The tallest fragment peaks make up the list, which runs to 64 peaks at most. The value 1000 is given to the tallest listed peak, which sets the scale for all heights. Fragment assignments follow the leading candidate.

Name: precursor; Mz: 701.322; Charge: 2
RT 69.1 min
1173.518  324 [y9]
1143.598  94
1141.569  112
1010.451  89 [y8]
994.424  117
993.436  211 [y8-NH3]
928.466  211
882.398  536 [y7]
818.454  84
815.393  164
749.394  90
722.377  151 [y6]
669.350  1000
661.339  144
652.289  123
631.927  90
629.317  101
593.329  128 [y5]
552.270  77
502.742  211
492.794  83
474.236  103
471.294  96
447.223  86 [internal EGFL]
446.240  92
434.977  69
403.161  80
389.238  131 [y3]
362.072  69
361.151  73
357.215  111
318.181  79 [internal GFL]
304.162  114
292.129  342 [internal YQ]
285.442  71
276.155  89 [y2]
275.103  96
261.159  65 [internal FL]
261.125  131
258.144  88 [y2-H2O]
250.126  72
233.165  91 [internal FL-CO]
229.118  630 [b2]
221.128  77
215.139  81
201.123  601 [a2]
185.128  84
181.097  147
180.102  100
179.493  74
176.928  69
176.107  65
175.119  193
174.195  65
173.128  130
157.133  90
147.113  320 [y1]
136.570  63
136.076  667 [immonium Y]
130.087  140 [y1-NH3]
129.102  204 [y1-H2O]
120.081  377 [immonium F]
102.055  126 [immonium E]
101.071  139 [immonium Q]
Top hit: VEYQC(cam)EGFLEK (almost certain)
PTMs: carbamidomethylation on C5
Molecular formula: C62H92N14O21S
Bonds covered: 8 of 10
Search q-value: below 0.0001
Neutral mass: 1400.629 Da

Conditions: Sampled organism(s): Mus musculus. Recorded for this sample: material: retina; genotype: Pde6b rd10 homozygous; health: retinitis pigmentosa model; time: postnatal day 38; setting: dark rearing to postnatal day 28, then cyclic light rearing for 9 days; sex: female. The protease used was trypsin. Fragment spectra were generated by HCD and measured on Q Exactive.